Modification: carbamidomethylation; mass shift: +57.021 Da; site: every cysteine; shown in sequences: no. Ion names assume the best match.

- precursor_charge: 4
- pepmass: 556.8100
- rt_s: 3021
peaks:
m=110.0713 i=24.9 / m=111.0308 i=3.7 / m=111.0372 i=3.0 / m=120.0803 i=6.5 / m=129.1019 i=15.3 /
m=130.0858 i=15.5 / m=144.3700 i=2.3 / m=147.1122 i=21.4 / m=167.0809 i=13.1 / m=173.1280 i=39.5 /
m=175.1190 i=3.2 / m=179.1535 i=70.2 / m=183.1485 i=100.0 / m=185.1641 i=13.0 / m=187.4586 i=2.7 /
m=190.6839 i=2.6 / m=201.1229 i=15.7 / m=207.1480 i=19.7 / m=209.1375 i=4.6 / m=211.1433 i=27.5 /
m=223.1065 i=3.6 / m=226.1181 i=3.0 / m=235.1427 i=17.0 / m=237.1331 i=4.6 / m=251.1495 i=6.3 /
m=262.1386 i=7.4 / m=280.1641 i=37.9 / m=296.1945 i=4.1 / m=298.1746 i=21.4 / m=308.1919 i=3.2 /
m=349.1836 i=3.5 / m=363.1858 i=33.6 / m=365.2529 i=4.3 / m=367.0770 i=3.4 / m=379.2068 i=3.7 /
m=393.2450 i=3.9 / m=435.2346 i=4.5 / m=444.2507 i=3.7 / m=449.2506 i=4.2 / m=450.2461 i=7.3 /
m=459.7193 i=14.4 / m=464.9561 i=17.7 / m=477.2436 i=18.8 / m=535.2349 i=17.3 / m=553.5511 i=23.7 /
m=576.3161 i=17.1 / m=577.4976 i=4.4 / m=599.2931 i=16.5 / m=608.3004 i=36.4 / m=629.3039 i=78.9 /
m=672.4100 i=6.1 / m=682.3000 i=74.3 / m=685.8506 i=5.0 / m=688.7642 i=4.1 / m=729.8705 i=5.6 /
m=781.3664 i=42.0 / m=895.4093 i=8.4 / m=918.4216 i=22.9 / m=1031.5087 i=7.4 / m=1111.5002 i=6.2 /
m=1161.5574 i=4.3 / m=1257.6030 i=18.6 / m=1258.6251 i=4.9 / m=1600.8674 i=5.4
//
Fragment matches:
682.30: y6
781.37: y7
173.13: a2
280.16: int(PLS-H2O)
608.30: y11++
363.19: y3
110.07: imm H
918.42: y8
298.17: int(PLS)
147.11: y1
535.23: y5
599.29: y11-H2O++
201.12: b2
130.09: y1-NH3
129.10: y1-H2O
459.72: y8++
1031.51: y9
262.14: y2
120.08: imm F
435.23: int(PSLH)
296.19: b3-H2O
Proposed peptide: SILQRPLSLPSLHVFGDTDK as its M+1 isotope (fairly confident, 90%)
Intensity explained: 46%
Bonds covered: 10 of 19

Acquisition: Organism(s): Homo sapiens. Which fragmentation method? HCD.